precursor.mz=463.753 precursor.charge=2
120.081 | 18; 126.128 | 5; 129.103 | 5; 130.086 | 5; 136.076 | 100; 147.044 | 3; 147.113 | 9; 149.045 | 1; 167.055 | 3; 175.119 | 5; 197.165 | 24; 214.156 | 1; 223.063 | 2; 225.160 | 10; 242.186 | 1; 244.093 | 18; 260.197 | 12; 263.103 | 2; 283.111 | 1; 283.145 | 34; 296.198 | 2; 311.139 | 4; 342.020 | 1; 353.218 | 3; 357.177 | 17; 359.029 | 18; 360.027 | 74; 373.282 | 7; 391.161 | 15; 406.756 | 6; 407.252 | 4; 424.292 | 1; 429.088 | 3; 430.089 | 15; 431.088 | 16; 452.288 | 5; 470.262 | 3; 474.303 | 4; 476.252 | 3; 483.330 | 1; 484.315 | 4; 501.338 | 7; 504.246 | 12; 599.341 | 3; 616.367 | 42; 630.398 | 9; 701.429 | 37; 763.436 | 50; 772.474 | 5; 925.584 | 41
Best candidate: YFDQLLK - 99%
Modifications: none
Elemental formula: C45H67N9O12
Intensity explained: 55%
Neutral mass: 925.491 Da
Order taken from the database: none
Fragment annotation:
- imm. Y, 136.08
- y6, 763.44
- y5, 616.37
- a2, 283.15
- imm. F, 120.08
- internal DQ, 244.09
- internal DQL, 357.18
- internal FDQ, 391.16
- y2, 260.20
- internal FDQL, 504.25
- y1, 147.11
- y3, 373.28
- y4, 501.34
- y1-17, 130.09
- y1-18, 129.10
- y4-17, 484.32
- b2, 311.14
- internal DQLL, 470.26
- y5-17, 599.34
- internal FD, 263.10
- y2-18, 242.19
- y4-18, 483.33

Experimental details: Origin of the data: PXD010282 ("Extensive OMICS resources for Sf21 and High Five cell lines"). Species in the dataset: Spodoptera frugiperda and Trichoplusia ni. Protease: trypsin. Where isotope peaks gave a fragment's charge, it was converted to its singly charged m/z.